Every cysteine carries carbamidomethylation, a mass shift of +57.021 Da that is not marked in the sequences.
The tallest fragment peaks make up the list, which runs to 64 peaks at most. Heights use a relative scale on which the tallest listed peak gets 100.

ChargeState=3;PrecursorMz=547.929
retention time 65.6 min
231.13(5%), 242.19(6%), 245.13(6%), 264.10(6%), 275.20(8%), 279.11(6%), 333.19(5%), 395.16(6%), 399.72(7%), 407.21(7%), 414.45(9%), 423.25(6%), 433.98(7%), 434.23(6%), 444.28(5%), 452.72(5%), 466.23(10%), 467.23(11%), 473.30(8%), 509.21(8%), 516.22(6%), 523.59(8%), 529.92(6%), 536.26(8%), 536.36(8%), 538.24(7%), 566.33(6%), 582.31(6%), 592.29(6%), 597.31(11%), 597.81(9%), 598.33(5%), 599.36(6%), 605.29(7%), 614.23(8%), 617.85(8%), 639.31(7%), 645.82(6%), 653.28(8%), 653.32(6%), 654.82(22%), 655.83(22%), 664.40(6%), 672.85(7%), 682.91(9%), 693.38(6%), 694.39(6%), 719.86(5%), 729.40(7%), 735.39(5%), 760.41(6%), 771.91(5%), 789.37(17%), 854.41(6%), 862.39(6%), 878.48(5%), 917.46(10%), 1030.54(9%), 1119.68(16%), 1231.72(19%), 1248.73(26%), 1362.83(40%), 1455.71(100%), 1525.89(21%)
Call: GEFDYIKHWDFGK
Posterior probability: 99%
Runners-up: none
Mods: none; Explained intensity: 29%; Backbone bonds with an ion: 7 of 12; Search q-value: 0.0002; Neutral mass: 1640.765 Da
What each peak is: 1455.71 y11 | 654.82 y10 2+ | 789.37 y6 | 597.31 y9 2+ | 466.23 y4 | 917.46 y7 | 1030.54 y8 | 645.82 y10-H2O 2+ | 333.19 y3-H2O

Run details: Sample source (organism): Flavobacterium johnsoniae. Recorded for this sample: medium: CYE medium. Peptides were generated by digestion with trypsin. Recorded on timsTOF Pro.